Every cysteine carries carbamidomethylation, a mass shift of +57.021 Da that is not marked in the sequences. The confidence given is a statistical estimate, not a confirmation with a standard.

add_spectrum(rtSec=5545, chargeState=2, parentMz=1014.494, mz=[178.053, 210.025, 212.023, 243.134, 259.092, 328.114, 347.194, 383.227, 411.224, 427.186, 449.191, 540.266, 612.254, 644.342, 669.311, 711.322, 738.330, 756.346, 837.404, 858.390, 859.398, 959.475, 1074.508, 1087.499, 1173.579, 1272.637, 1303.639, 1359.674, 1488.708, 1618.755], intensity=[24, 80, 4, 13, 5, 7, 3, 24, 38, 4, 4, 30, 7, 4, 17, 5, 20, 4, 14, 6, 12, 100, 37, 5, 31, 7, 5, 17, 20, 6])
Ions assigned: y9 at 959.475, b4 at 411.224, y10 at 1074.508, y11 at 1173.579, b5 at 540.266, a4 at 383.227, b7-H2O at 738.330, y14 at 1488.708, y13 at 1359.674, b6 at 669.311, b8-H2O at 837.404, int IE at 243.134, y12 at 1272.637, int EE at 259.092, b7 at 756.346, y3 at 347.194
Suggested sequence: (-17.03)-QSVIEESVVDPNSGEKAEK
Confidence: very likely
Next best: none found
Molecular formula: C85H138N22O35; Monoisotopic mass: 2026.9695 Da; Bond coverage: 8 of 18; Precursor neutral mass: 2026.973 Da; Order taken from the database: Q1-I4, P11-K16, A17-K19

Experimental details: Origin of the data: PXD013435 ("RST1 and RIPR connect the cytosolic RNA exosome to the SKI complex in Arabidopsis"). Species sampled: Arabidopsis thaliana. The sample: strain: Col-0; material: flower buds. The enzyme used for digestion was trypsin. The instrument in this experiment was Q Exactive.